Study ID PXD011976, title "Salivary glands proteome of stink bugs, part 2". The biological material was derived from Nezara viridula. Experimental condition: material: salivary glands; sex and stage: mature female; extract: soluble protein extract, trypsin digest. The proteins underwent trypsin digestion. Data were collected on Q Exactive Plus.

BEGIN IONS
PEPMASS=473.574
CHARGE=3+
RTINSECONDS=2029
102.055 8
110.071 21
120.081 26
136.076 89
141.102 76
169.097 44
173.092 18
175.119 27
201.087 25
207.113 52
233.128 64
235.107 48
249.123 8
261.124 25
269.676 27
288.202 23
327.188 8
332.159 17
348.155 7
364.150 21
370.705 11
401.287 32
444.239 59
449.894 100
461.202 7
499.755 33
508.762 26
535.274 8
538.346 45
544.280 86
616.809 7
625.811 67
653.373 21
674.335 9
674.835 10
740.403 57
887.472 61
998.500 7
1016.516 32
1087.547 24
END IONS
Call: APYAEFSDHLLR - very high
Molecular formula: C65H95N17O19; Intensity explained: 99%; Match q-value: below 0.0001; Neutral mass: 1417.700 Da; Stretches of unproven order: none
Fragment matches: 449.89 [y11³⁺], 136.08 [Imm-Y], 544.28 [y9²⁺], 141.10 [a2], 625.81 [y10²⁺], 233.13 [int. PY-CO], 887.47 [y7], 444.24 [y7²⁺], 740.40 [y6], 207.11 [int. YA-CO], 235.11 [int. YA], 538.35 [y4], 169.10 [b2], 499.76 [y8-H2O²⁺], 401.29 [y3], 1016.52 [y8], 269.68 [y4²⁺], 175.12 [y1], 120.08 [Imm-F], 508.76 [y8²⁺], 201.09 [int. AE], 261.12 [int. PY], 1087.55 [y9], 288.20 [y2], 364.15 [int. YAE], 110.07 [Imm-H], 653.37 [y5], 173.09 [int. AE-CO], 332.16 [b3], 370.71 [y6²⁺], 674.84 [y11²⁺ M+1], 674.34 [y11²⁺], 327.19 [y5²⁺], 102.06 [Imm-E], 535.27 [y9-H2O²⁺], 616.81 [y10-H2O²⁺], 461.20 [int. PYAE], 998.50 [y8-H2O], 348.16 [int. AEF]